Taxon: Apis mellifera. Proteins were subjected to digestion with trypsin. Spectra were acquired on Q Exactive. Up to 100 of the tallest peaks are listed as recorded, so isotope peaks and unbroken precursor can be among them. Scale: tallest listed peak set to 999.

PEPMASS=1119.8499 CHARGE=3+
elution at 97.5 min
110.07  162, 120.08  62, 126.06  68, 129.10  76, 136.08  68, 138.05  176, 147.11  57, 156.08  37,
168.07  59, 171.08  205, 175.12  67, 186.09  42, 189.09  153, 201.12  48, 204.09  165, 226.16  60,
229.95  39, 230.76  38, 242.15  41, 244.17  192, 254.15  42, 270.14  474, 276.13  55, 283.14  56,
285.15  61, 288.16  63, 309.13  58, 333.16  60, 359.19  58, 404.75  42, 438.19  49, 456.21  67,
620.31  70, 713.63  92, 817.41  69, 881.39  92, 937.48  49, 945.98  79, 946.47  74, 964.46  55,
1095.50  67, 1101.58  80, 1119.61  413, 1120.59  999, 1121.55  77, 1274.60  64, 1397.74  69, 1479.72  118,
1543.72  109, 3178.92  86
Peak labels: y1 = 147.11, y2 = 244.17, y18 2+ = 945.98, b2 = 189.09, b3 = 288.16, b4 = 359.19, b6 = 620.31, y1-H2O = 129.10, y2-H2O = 226.16, y18-NH3 2+ = 937.48, b2-H2O = 171.08, b3-H2O = 270.14, b5-NH3 = 456.21, int(VAN) = 285.15, int(ANF) = 333.16, immonium H = 110.07, immonium F = 120.08
Best hit: STVANFQC[Carbamidomethyl]TDIDDPLHTGLIM[Oxidation]FSSGTTGMPK - tentative, 50%; or STVANFQC[Carbamidomethyl]TDIDDPLHTGLIMFSSGTTGM[Oxidation]PK - speculative, 10%